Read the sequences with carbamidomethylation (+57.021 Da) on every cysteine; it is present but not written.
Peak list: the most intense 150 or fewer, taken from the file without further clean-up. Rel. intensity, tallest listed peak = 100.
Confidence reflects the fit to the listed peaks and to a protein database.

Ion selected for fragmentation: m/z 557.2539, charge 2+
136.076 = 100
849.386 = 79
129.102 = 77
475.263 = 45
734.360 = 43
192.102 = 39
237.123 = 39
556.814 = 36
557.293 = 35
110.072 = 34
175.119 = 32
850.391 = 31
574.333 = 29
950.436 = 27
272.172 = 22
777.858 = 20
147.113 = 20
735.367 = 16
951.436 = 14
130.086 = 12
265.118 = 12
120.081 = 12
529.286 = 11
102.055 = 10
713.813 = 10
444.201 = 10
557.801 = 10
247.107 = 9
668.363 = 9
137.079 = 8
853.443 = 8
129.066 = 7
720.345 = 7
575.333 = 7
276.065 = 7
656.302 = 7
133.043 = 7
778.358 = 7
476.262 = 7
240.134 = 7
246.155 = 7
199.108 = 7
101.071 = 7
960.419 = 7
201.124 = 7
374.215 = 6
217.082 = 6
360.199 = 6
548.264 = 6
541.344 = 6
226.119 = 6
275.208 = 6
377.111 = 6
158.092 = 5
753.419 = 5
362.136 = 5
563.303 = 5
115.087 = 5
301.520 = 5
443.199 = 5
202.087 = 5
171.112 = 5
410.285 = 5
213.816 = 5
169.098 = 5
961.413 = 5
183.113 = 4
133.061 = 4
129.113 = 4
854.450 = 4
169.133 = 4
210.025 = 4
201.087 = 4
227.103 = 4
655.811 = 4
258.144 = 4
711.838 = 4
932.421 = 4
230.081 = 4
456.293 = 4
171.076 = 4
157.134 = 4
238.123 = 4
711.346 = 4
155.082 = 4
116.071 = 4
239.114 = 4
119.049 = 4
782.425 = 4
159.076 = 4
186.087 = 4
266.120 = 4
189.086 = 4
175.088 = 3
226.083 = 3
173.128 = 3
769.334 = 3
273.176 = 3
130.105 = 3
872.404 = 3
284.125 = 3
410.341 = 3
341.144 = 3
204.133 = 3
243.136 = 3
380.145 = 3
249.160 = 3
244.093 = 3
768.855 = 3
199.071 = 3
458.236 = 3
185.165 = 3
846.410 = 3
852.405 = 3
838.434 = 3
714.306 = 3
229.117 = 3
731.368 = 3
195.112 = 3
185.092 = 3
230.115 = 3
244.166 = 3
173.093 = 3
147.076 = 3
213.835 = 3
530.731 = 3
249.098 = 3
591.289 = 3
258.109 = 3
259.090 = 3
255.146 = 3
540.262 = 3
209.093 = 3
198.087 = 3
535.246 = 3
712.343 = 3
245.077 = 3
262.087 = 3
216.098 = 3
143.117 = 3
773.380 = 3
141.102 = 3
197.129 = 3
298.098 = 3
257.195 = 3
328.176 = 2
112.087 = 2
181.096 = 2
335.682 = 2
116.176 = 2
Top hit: YTDCVTQAR
Reliability: almost certain, 99%
Chemical formula: C45H72N14O17S | Explained intensity: 45% | Bond coverage: 8 of 8 | Measured neutral mass: 1112.493 Da
Peak identities:
ion	m/z
y1+	175.119
y2+	246.155
y3+	374.215
y4+	475.263
y5+	574.333
y6+	734.360
y7+	849.386
y8+	950.436
b2+	265.118
b3+	380.145
y1-NH3+	158.092
y4-NH3+	458.236
y8-H2O+	932.421
b2-H2O+	247.107
b3-H2O+	362.136
a2+	237.123
internal-VT-CO	173.128
internal-VT-H2O	183.113
internal-TD-CO	189.086
internal-TD-H2O	199.071
internal-VT	201.124
internal-TD	217.082
internal-TQ	230.115
internal-DC	276.065
internal-TDC	377.111
imm(Q)	101.071
imm(R-NH3)	112.087
imm(R)	129.113
imm(C(cam))	133.043
imm(Y)	136.076
imm(Y) M+1	137.079
b2+ M+1	266.120
y4+ M+1	476.262
y5+ M+1	575.333
y6+ M+1	735.367
y7+ M+1	850.391
y8+ M+1	951.436

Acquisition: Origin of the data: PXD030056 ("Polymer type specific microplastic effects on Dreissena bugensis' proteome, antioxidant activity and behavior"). Sampled organism(s): Dreissena rostriformis bugensis. Quagga mussels (Dreissena bugensis) were exposed for nine days to microplastic particles of polyamide, polyethylene terephthalate, polystyrene or polylactic acid, or to ground mussel shell as a natural particle control. Behaviour, antioxidant enzyme activity and the digestive gland proteome were compared between exposure groups. Experimental condition: material: digestive gland. Proteins were subjected to digestion with trypsin. The instrument in this experiment was Q Exactive HF-X.